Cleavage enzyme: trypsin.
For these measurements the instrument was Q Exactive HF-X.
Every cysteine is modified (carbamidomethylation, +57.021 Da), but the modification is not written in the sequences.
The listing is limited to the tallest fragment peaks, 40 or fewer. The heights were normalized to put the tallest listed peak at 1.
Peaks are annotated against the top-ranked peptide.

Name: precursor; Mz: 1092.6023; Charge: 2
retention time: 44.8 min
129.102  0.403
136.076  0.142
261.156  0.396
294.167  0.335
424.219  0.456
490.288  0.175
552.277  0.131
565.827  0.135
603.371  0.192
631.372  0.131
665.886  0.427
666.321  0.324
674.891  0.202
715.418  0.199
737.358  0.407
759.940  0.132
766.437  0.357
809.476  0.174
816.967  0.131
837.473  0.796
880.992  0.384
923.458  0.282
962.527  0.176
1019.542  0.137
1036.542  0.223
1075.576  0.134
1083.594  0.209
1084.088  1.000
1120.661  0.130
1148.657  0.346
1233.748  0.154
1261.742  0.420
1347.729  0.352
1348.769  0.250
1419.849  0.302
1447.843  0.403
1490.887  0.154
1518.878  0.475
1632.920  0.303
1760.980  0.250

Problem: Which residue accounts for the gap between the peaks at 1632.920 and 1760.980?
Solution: A residue mass of 128.059, that of glutamine (Q), matches the observed gap of 128.060.

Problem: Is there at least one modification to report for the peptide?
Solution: Nope.

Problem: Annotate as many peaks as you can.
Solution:
m/z 129.102: y1-18
m/z 136.076: imm Y
m/z 261.156: y2
m/z 294.167: b2
m/z 424.219: y3
m/z 490.288: b4
m/z 552.277: y4
m/z 565.827: b10-18^2
m/z 603.371: b5
m/z 631.372: b11^2
m/z 665.886: b12-18^2
m/z 666.321: y5
m/z 674.891: b12^2
m/z 715.418: b13-18^2
m/z 737.358: y6
m/z 759.940: b14^2
m/z 766.437: b6
m/z 809.476: a7
m/z 816.967: b15^2
m/z 837.473: b7
m/z 880.992: b16^2
m/z 923.458: y8
m/z 962.527: b17^2
m/z 1019.542: b18^2
m/z 1036.542: y9
m/z 1083.594: p-18^2
m/z 1084.088: p-17^2
m/z 1120.661: a10
m/z 1148.657: b10
m/z 1233.748: a11
m/z 1261.742: b11
m/z 1347.729: y12
m/z 1348.769: b12
m/z 1419.849: a13
m/z 1447.843: b13
m/z 1490.887: a14
m/z 1518.878: b14
m/z 1632.920: b15
m/z 1760.980: b16

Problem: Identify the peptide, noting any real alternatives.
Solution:
* RHPVLYAPTILSVANQYNK (prob. 0.99)